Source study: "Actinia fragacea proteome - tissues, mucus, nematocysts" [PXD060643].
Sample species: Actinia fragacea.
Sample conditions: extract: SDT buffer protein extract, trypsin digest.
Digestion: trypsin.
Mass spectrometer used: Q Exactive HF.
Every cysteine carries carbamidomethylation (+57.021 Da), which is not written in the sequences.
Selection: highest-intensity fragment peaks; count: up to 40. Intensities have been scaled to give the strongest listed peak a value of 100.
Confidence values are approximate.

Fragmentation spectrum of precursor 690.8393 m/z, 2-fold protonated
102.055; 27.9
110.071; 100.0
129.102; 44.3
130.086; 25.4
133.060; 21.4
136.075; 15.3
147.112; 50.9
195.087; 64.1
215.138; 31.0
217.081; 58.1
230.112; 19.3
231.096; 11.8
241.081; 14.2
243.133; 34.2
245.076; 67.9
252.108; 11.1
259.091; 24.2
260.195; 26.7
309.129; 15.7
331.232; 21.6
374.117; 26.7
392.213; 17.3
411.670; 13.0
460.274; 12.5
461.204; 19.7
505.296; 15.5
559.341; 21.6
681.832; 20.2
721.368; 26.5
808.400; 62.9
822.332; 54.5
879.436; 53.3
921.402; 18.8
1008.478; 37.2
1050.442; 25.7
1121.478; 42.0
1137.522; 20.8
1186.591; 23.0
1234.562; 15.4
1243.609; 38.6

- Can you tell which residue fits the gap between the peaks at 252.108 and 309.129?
  The two peaks differ by 57.021; this matches glycine (G), residue mass 57.021.

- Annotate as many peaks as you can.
  E immonium	102.055
H immonium	110.071
y1-H2O	129.102
y1-NH3	130.086
y1	147.112
b2	195.087
int ET	231.096
b3	252.108
y2	260.195
b4	309.129
y3	331.232
b9²⁺	411.670
y4	460.274
b10²⁺	461.204
y5	559.341
prec-H2O²⁺	681.832
b9	822.332
b10	921.402
b11	1050.442
b12	1121.478
y12	1186.591
b13	1234.562
y13	1243.609

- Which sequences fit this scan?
  HGGGPETADVEALK (confidence 99%)

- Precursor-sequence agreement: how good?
  The error is -2.9 ppm relative to the theoretical m/z of 690.8413.

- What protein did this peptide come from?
  c-Myc-binding protein-like (LOC116305318, A0A6P8IUT4, Actinia tenebrosa), residues 54 to 67.

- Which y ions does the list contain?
  y1, y2, y3, y4, y5, y12 and y13.

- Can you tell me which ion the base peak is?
  It is H immonium at m/z 110.071: the immonium ion of histidine.